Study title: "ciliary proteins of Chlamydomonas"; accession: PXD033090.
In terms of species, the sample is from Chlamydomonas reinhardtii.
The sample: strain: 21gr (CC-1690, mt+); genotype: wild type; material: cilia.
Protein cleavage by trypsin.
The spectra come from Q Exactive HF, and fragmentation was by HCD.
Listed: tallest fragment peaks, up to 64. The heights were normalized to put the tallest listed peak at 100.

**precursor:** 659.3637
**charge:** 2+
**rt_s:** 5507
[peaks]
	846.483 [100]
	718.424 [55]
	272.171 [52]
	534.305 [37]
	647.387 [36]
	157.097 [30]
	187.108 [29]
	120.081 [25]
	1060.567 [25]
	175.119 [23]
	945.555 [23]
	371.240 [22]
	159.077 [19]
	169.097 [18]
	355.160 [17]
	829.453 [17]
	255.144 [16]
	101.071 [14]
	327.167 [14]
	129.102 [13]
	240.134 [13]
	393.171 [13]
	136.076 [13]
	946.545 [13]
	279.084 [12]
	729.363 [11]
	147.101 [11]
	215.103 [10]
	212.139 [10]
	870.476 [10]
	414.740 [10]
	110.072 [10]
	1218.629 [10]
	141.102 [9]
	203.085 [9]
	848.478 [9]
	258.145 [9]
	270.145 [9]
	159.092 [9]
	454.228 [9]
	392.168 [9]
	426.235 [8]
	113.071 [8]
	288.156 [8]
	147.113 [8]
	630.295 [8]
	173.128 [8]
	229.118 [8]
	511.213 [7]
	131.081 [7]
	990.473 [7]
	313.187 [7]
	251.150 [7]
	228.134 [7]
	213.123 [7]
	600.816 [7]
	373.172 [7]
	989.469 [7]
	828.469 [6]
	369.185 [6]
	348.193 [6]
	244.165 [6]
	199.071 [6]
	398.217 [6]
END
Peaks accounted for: 175.119 y1 +R, 272.171 y2 +P, 371.240 y3 +V, 534.305 y4 +Y, 647.387 y5 +L, 718.424 y6 +A, 846.483 y7 +Q, 945.555 y8 +V, 157.097 b2 +VG, 258.145 b3 +T, 373.172 b4 +N(deam), 255.144 y2-NH3, 829.453 y7-NH3, 600.816 y11-H2O(2+), 240.134 b3-H2O, 355.160 b4-H2O, 454.228 b5-H2O, 129.102 a2, 131.081 internal GT-CO, 159.077 internal GT, 187.108 internal N(deam)V-CO, 215.103 internal N(deam)V, 228.134 internal VQ, 313.187 internal QAL, 348.193 internal ALY, 101.071 imm Q, 136.076 imm Y
Best match: VGTN(deam)VQALYVPR
Probability: 99%
Chemical formula: C59H96N16O18
Mass error: +3.0 ppm
Bonds covered: 10 of 11
Neutral mass: 1316.713 Da
Order taken from the database: V1-G2